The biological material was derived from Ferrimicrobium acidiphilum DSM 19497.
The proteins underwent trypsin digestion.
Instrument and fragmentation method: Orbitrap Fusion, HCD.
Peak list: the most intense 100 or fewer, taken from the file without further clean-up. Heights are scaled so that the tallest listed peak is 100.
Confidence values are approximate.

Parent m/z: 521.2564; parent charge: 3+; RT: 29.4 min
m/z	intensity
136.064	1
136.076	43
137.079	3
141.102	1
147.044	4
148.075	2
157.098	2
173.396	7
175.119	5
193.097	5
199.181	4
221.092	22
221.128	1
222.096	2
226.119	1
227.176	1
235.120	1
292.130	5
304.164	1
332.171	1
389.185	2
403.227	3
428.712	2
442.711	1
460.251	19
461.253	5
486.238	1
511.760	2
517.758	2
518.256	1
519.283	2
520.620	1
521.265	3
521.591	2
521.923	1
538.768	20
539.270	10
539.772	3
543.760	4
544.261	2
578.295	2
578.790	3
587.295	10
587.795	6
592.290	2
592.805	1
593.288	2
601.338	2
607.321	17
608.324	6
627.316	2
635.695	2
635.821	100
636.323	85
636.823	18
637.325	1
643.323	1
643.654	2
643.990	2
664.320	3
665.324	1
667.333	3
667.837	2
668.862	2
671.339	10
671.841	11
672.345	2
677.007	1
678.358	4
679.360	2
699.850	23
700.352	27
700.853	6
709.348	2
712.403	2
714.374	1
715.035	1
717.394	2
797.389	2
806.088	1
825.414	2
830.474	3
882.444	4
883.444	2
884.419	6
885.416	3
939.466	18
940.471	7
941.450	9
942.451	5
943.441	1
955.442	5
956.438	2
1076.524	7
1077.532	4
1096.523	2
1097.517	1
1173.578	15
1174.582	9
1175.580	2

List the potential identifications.
1. YGAPPHGGFAFGIDR - 99%

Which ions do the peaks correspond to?
immonium Y 136.076; immonium Y M+1 137.079; y1 175.119; a2 193.097; b2 221.092; b2 M+1 222.096; int(GAP) 226.119; int(PH) 235.120; b3 292.130; y5 2+ 304.164; int(PPH) 332.171; b4 389.185; y3 403.227; b9 2+ 442.711; y4 460.251; y4 M+1 461.253; b5 486.238; y10 2+ 538.768; y10 2+ M+1 539.270; y10 2+ M+2 539.772; y11-H2O 2+ 578.295; y11 2+ 587.295; y11 2+ M+1 587.795; int(PPHGGF) 593.288; y5 607.321; y5 M+1 608.324; y12 2+ 635.821; y12 2+ M+1 636.323; y12 2+ M+2 636.823; y12 2+ M+3 637.325; y13 2+ 671.339; y13 2+ M+1 671.841; y13 2+ M+2 672.345; y6 678.358; y6 M+1 679.360; y14 2+ 699.850; y14 2+ M+1 700.352; y14 2+ M+2 700.853; y8 882.444; y8 M+1 883.444; y9 939.466; y9 M+1 940.471; b10 955.442; b10 M+1 956.438; y10 1076.524; y10 M+1 1077.532; y11 1173.578; y11 M+1 1174.582; y11 M+2 1175.580

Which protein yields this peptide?
Aspartate--tRNA(Asp/Asn) ligase (aspS, A0A0D8FR63), residues 523 to 537.

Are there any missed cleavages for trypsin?
No missed sites.

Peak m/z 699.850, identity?
m/z 699.850 is due to y14 2+, that is, the last 14 residues (GAPPHGGFAFGIDR), charge 2+.

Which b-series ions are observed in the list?
b2, b3, b4, b5, b9 and b10.